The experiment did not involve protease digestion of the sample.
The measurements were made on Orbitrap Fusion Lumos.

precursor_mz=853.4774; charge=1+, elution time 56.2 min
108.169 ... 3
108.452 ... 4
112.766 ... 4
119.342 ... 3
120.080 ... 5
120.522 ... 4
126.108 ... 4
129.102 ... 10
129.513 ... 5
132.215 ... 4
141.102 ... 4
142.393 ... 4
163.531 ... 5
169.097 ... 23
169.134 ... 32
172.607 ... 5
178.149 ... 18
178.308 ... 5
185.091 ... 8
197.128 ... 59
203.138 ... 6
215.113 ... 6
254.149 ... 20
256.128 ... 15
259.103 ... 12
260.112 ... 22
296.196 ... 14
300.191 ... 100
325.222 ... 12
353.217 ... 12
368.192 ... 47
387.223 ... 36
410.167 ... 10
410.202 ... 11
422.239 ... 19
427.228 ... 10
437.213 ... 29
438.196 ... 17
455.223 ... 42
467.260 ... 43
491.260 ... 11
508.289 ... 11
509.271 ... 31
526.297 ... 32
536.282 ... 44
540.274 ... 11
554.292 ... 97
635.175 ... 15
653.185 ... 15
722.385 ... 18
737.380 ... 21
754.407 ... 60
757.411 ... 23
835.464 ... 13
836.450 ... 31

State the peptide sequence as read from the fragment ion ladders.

Precursor: m/z 853.4774; charge: 1+; neutral mass: 852.470 Da.

We read the y series from the C-terminus, starting from water plus a proton (19.018):
y2 203.138: +184.120 = perhaps A + L/I (order unknown)
y3 300.191: +97.053 = P
y4 387.223: +87.032 = S
y ion 754.407: +367.184 = an unresolved gap
Intact peptide (MH+) less the final y ion: 99.07 = V

Reading the b ions from the N-terminus, with a proton (1.007) as the start:
b2 197.128: +196.121 = perhaps P + V (order unknown)
b3 296.196: +99.068 = V
b4 353.217: +57.021 = G
b5 467.260: +114.043 = N
b6 554.292: +87.032 = S
b8 722.385: +168.093 = perhaps A + P (order unknown)
From the last b ion to the whole peptide (MH+ - H2O): 113.08 = L/I

Joining the ladders at b 197.128 and y 754.407: 97.05 = P
Joining the ladders at b 722.385 and y 203.138: 71.04 = A

We match the spectrum to VPVGNSPAL, calculated mass 852.471 Da. Note that the steps do not separate L from I.

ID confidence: secure
Interpreted peaks: 141.102 PA-28 internal; 169.097 PA internal; 169.134 a2; 185.091 SP internal; 197.128 b2; 203.138 y2; 254.149 PVG internal; 256.128 SPA internal; 259.103 GNS internal; 296.196 b3; 300.191 y3; 325.222 a4; 353.217 b4; 368.192 PVGN internal; 387.223 y4; 455.223 PVGNS internal; 467.260 b5; 526.297 a6; 536.282 b6-18; 540.274 y6-18; 554.292 b6; 722.385 b8; 737.380 y8-17; 754.407 y8; 835.464 precursor-18; 836.450 precursor-17